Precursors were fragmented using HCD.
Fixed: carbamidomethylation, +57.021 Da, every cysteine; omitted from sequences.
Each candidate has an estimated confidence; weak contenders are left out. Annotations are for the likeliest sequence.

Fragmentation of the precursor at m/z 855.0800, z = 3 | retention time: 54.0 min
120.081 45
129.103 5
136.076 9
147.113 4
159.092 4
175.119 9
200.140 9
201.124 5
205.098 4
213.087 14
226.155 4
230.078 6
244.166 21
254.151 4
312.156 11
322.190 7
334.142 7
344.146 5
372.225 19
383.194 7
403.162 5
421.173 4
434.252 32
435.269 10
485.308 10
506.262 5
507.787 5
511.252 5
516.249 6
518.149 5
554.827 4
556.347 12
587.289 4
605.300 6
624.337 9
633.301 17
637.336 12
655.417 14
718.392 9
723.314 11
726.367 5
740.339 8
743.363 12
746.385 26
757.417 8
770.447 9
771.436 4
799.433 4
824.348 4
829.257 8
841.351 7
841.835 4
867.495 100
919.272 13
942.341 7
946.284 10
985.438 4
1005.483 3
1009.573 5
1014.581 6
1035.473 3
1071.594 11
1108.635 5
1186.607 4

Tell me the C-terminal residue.
Lysine (K).

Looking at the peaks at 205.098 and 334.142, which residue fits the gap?
Observed difference: 129.044. Matching residue: glutamate (E). Residue mass: 129.043.

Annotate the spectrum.
y1 = 147.113 | y2 = 244.166 | y4 = 372.225 | y5 = 485.308 | y6 = 556.347 | y7 = 655.417 | y8 = 770.447 | y9 = 867.495 | y9++ = 434.252 | y10++ = 507.787 | y11 = 1071.594 | y12 = 1186.607 | b2 = 205.098 | b3 = 334.142 | b4 = 421.173 | b6 = 605.300 | b10 = 1035.473 | y1-H2O = 129.103 | y2-H2O = 226.155 | b4-H2O = 403.162 | b5-H2O = 516.249 | b6-H2O = 587.289 | internal-SI = 201.124 | internal-PD = 213.087 | internal-DN = 230.078 | internal-PDV = 312.156 | internal-LDD = 344.146 | internal-PDVA = 383.194 | Imm-F = 120.081

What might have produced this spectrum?
FGESIASLDDLDNDGFPDVAIGAPK (99%)